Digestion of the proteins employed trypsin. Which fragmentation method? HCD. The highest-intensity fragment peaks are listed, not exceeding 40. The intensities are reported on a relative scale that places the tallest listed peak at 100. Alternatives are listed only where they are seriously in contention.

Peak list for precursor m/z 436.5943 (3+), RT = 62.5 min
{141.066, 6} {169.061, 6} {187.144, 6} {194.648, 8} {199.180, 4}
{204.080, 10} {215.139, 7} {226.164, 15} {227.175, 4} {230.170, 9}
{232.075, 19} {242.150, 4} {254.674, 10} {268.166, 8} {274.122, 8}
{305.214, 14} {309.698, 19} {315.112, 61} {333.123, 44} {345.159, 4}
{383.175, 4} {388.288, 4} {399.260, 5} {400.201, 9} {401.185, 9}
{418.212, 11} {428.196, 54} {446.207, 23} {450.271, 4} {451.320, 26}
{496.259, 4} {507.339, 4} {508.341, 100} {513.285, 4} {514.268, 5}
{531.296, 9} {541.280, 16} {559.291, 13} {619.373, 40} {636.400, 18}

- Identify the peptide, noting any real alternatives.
  C(cam)ATILLQGK(tmtpro)
Confidence: 0.99
Competing matches: nothing close

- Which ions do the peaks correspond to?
  y1: 451.320
y1++: 226.164
y2: 508.341
y2++: 254.674
y3: 636.400
b2: 232.075
b3: 333.123
b4: 446.207
b5: 559.291
y3-NH3: 619.373
b3-H2O: 315.112
b4-H2O: 428.196
b5-H2O: 541.280
a2: 204.080
a4: 418.212
a5: 531.296
TI-CO internal: 187.144
IL-CO internal: 199.180
TI internal: 215.139
IL internal: 227.175
LQ internal: 242.150
ATIL internal: 399.260
whole tag: 305.214

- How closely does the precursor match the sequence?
  That is an error of +0.6 ppm, since the calculated m/z is 436.5941.

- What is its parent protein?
  Sodium/potassium-transporting ATPase subunit alpha-3 (Atp1a3, Q6PIC6, Mus musculus), residues 508 to 516.

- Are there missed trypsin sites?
  Missed sites: 0.

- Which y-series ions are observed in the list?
  y1, y2 and y3.